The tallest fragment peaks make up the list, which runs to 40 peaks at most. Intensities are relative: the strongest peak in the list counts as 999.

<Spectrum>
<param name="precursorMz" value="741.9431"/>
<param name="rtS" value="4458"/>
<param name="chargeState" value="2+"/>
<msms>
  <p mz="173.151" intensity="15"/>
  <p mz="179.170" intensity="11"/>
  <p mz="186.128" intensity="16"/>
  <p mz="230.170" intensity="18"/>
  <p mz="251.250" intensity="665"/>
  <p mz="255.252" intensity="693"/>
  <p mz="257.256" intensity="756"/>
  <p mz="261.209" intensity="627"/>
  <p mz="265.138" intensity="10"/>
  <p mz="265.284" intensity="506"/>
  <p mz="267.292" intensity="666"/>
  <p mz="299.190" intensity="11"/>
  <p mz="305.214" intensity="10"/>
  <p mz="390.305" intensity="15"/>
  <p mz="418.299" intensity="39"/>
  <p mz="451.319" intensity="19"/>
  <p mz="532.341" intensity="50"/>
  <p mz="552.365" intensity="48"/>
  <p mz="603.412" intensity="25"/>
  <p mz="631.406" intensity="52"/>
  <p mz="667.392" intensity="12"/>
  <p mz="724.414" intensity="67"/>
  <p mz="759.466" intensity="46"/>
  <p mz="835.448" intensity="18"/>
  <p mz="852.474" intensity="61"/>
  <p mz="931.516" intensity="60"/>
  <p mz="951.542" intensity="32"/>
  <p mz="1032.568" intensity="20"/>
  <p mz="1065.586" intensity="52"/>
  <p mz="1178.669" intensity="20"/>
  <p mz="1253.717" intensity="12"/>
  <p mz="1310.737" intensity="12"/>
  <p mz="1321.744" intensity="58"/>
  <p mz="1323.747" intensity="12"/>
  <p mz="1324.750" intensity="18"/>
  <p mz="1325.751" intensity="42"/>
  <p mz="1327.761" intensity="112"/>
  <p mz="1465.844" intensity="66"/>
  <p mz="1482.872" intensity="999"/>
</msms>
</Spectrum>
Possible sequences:
* (+304.21)-LNVQGDTK(+304.21) (0.90)
Monoisotopic mass: 1481.8699 Da; Share of listed intensity explained: 27%; Backbone bonds with an ion: 7 of 7; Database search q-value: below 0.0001; Residues the ladder does not order: none
Peak labels: tag ion (305.214) | a1+ (390.305) | b1+ (418.299) | y1+ (451.319) | b2+ (532.341) | y2+ (552.365) | a3+ (603.412) | b3+ (631.406) | y3+ (667.392) | y4+ (724.414) | b4+ (759.466) | y5-NH3+ (835.448) | y5+ (852.474) | b6+ (931.516) | y6+ (951.542) | b7+ (1032.568) | y7+ (1065.586) | precursor+ (1482.872)

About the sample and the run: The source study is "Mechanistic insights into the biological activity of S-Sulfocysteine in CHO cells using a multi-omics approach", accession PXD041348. The sample was sourced from Cricetulus griseus. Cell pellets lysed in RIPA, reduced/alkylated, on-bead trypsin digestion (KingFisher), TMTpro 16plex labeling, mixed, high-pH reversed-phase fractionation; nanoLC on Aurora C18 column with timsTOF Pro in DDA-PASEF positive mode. Sample conditions: run type: fraction series; strain: CHO-K1 GS; material: cells; extract: tryptic peptides, high pH reversed-phase fraction; fraction: fraction 3. Peptides were produced with trypsin as the protease. The data come from timsTOF Pro.